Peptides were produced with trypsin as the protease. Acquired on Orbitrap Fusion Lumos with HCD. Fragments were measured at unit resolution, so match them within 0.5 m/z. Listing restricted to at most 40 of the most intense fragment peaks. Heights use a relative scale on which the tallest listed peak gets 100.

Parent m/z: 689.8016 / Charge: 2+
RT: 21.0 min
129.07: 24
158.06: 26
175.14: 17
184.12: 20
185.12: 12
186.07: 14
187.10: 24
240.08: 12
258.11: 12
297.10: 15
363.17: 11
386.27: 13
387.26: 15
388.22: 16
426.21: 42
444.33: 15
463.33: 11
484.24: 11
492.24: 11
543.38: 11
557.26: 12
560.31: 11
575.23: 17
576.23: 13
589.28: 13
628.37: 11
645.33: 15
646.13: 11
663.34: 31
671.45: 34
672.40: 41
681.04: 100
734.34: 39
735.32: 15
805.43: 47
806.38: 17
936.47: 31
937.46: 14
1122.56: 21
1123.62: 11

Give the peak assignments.
y3 +TDK (363.17), y4 +E (492.24), y6 +GN (663.34), y7 +A (734.34), y8 +A (805.43), y9 +M (936.47), y11 +GE (1122.56), b2 +QG (186.07), b7 (645.33), y1-H2O (129.07), y5-NH3 (589.28), b3-NH3 (240.08), b4-NH3 (297.10), b5-NH3 (426.21), b6-NH3 (557.26), b7-NH3 (628.37), a2 (158.06), precursor-H2O^2+ (681.04), y7 isotope (735.32), y8 isotope (806.38), y9 isotope (937.46), y11 isotope (1123.62)

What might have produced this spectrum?
- QGAGEMAAGNETDK - 0.99

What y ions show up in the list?
y3, y4, y6, y7, y8, y9 and y11.